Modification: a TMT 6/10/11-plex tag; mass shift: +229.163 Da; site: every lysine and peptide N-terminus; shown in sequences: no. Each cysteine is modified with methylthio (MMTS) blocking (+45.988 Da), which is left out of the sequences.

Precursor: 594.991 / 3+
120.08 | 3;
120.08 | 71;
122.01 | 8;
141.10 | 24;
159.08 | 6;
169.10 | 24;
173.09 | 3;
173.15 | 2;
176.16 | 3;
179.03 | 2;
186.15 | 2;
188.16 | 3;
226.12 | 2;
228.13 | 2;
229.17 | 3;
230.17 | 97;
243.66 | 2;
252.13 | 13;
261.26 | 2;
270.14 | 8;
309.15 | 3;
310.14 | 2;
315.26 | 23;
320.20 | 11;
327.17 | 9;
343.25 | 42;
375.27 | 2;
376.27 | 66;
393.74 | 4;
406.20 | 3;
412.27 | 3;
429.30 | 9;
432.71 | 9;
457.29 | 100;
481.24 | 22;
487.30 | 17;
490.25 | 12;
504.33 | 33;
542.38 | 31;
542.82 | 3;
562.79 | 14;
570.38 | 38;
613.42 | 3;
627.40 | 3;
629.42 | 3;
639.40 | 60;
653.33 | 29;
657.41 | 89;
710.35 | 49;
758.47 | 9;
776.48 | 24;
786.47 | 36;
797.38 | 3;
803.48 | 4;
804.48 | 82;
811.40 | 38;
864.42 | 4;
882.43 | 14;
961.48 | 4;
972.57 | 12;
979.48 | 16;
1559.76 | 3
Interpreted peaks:
120.08  imm. F
141.10  internal PA-28
159.08  internal TG
169.10  internal PA
173.09  internal AT
228.13  internal NI
230.17  intact tag
252.13  internal PAT-18
270.14  internal PAT
315.26  a1
327.17  y3(2+)
343.25  b1
376.27  y1
406.20  y5(2+)
429.30  a2
432.71  y6-18(2+)
457.29  b2
481.24  y7-18(2+)
487.30  y2-17
490.25  y7(2+)
504.33  y2
542.38  a3
570.38  b3
629.42  a4
639.40  b4-18
653.33  y3
657.41  b4
710.35  y4
776.48  a5
786.47  b5-18
804.48  b5
811.40  y5
864.42  y6-18
882.43  y6
961.48  y7-18
972.57  b7
979.48  y7
Candidates:
* LNISFPATGCQK: high, 99%
Chemical formula: C73[13C]8H133N17[15N]2O21S2; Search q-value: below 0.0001; Neutral mass: 1781.951 Da; Stretches of unproven order: none

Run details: Organisms in this study: Mus musculus and Rattus norvegicus. The enzyme used for digestion was trypsin. Note that the instrument was Q Exactive HF.